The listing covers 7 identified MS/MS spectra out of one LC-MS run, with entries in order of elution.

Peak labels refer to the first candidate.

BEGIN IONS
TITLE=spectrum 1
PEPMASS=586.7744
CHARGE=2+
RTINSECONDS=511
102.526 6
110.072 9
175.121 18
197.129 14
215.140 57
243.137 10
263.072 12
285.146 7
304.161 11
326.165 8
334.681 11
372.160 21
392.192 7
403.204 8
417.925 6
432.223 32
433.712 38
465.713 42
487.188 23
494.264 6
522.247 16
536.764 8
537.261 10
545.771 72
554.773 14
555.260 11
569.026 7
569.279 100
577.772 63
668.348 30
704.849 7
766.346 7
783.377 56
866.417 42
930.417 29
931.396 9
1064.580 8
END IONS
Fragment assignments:
175.121	y1 +R
304.161	y2 +E
432.223	y3 +Q
569.279	y4 +H
285.146	y4²⁺
668.348	y5 +V
334.681	y5²⁺
783.377	y6 +D
392.192	y6²⁺
930.417	y7 +M[+15.9949]
465.713	y7²⁺
522.247	y8²⁺ +I
243.137	b2 +EI
326.165	y5-NH3²⁺
766.346	y6-NH3
866.417	y7-CH4SO
433.712	y7-CH4SO²⁺
372.160	b3-H2O
487.188	b4-H2O
215.140	a2
554.773	precursor-CH4SO²⁺
577.772	precursor-H2O²⁺
263.072	internal M[+15.9949]D
110.072	imm(H)
Peptide matches: {"EIM[+15.9949]DVHQER": "99%"}
Calculated mass: 1171.5292 Da
Explained intensity: 79%

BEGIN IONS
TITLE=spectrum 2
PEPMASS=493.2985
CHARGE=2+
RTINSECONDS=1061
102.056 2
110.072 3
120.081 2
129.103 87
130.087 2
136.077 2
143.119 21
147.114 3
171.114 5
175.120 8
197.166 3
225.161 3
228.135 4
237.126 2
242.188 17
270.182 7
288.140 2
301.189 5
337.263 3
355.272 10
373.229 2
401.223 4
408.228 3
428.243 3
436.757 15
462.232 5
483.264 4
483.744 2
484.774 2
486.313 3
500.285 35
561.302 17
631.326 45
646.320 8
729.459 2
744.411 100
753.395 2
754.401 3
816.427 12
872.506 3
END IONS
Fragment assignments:
175.120	y1 +R
500.285	y4 +PVE
631.326	y5 +M
744.411	y6 +I
872.506	y7 +K
436.757	y7²⁺
242.188	b2 +LK
355.272	b3 +I
486.313	b4 +M
428.243	y7-NH3²⁺
225.161	b2-NH3
337.263	b3-H2O
373.229	internal KIM
102.056	imm(E)
Peptide matches: {"LKIMPVER": "99%"}
Calculated mass: 984.5790 Da
Explained intensity: 54%

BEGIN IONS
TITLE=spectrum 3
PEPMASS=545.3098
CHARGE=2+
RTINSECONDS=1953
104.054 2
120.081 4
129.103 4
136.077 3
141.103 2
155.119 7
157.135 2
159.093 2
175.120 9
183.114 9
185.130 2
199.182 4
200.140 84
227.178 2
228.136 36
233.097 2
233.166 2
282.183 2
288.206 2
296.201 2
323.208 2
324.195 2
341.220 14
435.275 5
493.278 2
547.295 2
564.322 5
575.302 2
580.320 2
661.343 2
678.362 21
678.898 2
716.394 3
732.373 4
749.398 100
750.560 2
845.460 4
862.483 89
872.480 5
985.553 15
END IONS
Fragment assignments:
175.120	y1 +R
288.206	y2 +L
435.275	y3 +F
564.322	y4 +E
678.362	y5 +N
749.398	y6 +A
862.483	y7 +I
228.136	b2 +NL
341.220	b3 +I
547.295	y4-NH3
732.373	y6-NH3
845.460	y7-NH3
323.208	b3-H2O
324.195	b3-NH3
200.140	a2
157.135	internal IA-CO
185.130	internal IA
199.182	internal LI-CO
227.178	internal LI
120.081	imm(F)
Peptide matches: {"NLIANEFLR": "99%"}
Calculated mass: 1088.5978 Da
Explained intensity: 85%

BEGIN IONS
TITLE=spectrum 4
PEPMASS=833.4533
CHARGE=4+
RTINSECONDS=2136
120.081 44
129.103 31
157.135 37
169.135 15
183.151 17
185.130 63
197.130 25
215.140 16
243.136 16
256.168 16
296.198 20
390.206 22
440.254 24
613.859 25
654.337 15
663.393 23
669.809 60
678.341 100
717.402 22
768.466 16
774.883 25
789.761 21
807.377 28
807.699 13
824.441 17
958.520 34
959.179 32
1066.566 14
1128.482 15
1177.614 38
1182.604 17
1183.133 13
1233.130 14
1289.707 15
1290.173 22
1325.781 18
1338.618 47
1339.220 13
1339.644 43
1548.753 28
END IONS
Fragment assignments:
678.341	y5
1128.482	y9
1338.618	y11 +PL
669.809	y11²⁺
1548.753	y13 +PL
774.883	y13²⁺
1182.604	y21²⁺
1233.130	y22²⁺ +T
1339.220	y24²⁺ +VI
958.520	y26³⁺ +PV
185.130	b2 +LA
256.168	b3 +A
440.254	b5-H2O
157.135	a2
169.135	internal PV-CO
197.130	internal PV
215.140	internal IT
296.198	internal PVV
Peptide matches: {"LAATTPVVITPTRPAGHVPLPLGDYDPGYWR": "90%"}
Calculated mass: 3329.7561 Da
Explained intensity: 53%

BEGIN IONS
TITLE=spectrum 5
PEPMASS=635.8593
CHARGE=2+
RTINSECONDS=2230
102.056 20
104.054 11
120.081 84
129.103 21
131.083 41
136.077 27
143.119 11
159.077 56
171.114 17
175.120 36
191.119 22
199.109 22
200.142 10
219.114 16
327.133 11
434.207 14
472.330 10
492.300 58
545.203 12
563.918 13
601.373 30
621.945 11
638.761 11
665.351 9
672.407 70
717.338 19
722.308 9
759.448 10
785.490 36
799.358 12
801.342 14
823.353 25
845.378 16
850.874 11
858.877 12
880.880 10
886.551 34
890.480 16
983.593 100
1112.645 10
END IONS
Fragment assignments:
175.120	y1 +R
472.330	y4 +LLA
601.373	y5 +E
672.407	y6 +A
785.490	y7 +L
886.551	y8 +T
983.593	y9 +P
492.300	y9²⁺
1112.645	y10 +E
159.077	b2 +SA
131.083	a2
171.114	internal PT-CO
199.109	internal PT
102.056	imm(E)
Peptide matches: {"SAEPTLAELLAR": "99%"}
Calculated mass: 1269.6929 Da
Explained intensity: 55%

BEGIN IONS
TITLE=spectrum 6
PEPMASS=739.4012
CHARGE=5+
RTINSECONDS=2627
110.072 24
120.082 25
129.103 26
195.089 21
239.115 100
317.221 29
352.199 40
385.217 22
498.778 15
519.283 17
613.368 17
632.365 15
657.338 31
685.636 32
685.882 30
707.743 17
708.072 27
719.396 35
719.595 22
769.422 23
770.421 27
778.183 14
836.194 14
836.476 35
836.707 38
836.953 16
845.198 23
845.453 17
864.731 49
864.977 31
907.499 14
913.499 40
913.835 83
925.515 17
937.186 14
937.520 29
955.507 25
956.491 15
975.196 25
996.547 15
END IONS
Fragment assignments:
317.221	y3 +LGK
519.283	y5 +SD
632.365	y6 +L
769.422	y7 +H
385.217	y7²⁺
925.515	y9 +GV
996.547	y10 +A
498.778	y10²⁺
707.743	y20³⁺
913.499	y25³⁺
937.186	y26³⁺ +A
975.196	y27³⁺ +N
239.115	b2 +TH
352.199	b3 +L
657.338	b6 +SFA
770.421	b7 +L
955.507	b9 +NA
129.103	y1-H2O
907.499	y9-H2O
110.072	imm(H)
120.082	imm(F)
708.072	y20³⁺ isotope
913.835	y25³⁺ isotope
937.520	y26³⁺ isotope
Peptide matches: {"THLSFALNAPNYKDFGVRPLIGWVAGVHLSDLGK": "90%"}
Calculated mass: 3691.9627 Da
Explained intensity: 63%

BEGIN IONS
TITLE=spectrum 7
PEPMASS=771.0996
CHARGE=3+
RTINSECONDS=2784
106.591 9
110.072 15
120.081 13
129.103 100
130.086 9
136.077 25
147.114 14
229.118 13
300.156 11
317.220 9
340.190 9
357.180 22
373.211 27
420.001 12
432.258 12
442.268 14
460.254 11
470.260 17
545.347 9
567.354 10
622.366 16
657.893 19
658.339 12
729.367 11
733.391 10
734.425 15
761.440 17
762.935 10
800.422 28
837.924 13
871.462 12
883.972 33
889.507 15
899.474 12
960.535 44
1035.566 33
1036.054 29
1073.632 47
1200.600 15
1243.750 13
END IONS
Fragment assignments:
147.114	y1 +K
373.211	y3 +PE
658.339	y6 +GLD
729.367	y7 +A
800.422	y8 +A
899.474	y9 +V
1200.600	y11 +DW
883.972	y16²⁺
1035.566	y19²⁺ +GFV
545.347	b5
129.103	y1-H2O
130.086	y1-NH3
340.190	internal PEL
357.180	internal AGLD
567.354	internal PELVK
120.081	imm(F)
Peptide matches: {"IKGFVPELVKDWVAAGLDPEK": "90%"}
Calculated mass: 2310.2624 Da
Explained intensity: 47%

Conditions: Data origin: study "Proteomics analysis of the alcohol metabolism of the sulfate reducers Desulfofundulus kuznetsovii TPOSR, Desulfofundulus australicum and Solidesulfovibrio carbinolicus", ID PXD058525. Sample conditions: material: cells; genotype: wild type; treatment: electron donor: methanol; dose: 20 mM; medium: sulfate basal medium with cobalt and vitamin B12; time: mid-exponential phase. The digesting enzyme was trypsin. Peptides were fragmented with HCD and the spectra were recorded on Orbitrap Exploris 480.